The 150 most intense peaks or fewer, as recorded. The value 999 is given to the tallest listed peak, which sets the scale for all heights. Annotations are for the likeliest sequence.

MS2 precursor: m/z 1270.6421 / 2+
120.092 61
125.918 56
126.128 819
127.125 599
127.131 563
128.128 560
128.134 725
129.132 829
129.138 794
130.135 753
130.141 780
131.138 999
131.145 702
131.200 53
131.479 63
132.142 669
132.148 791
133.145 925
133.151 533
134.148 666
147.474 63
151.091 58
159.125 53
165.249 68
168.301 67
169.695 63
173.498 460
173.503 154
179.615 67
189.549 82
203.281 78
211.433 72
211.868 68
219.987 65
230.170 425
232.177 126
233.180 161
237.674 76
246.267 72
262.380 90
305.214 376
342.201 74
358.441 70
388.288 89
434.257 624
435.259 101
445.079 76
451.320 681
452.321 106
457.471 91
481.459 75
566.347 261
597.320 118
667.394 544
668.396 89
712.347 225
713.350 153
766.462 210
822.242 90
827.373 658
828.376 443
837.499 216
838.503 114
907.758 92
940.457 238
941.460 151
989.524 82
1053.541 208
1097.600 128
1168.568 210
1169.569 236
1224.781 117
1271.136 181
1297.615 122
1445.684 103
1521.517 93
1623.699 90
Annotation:
126.128 → reporter
127.125 → reporter
127.131 → reporter
128.128 → reporter
128.134 → reporter
129.132 → reporter
129.138 → reporter
130.135 → reporter
130.141 → reporter
131.138 → reporter
131.145 → reporter
132.142 → reporter
132.148 → reporter
133.145 → reporter
133.151 → reporter
134.148 → reporter
305.214 → cleaved tag
342.201 → internal-DLL
434.257 → b_1
435.259 → b_1 iso1
451.320 → y_1
452.321 → y_1 iso1
566.347 → y_2
597.320 → b_2
667.394 → y_3
668.396 → y_3 iso1
712.347 → b_3
713.350 → b_3 iso1
766.462 → y_4
827.373 → b_4
828.376 → b_4 iso1
837.499 → y_5
838.503 → y_5 iso1
940.457 → b_5
941.460 → b_5 iso1
1053.541 → b_6
1168.568 → b_7
1169.569 → b_7 iso1
1297.615 → b_8
Candidates, best first:
1) (tmtpro)-EYDDLLDEFMQAVTDK(tmtpro) 0.99
PTMs: a TMTpro tag on the N-terminus and a TMTpro tag on K16; Calculated mass: 2539.2649 Da; Bond coverage: 13 of 15; Neutral mass: 2539.270 Da; Stretches of unproven order: F9-Q11

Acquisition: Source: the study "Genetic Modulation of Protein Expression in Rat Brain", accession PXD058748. The sample under study is from Rattus norvegicus. Recorded for this sample: material: whole brain. enzyme=trypsin. Instrument: Orbitrap Fusion; fragmentation: HCD.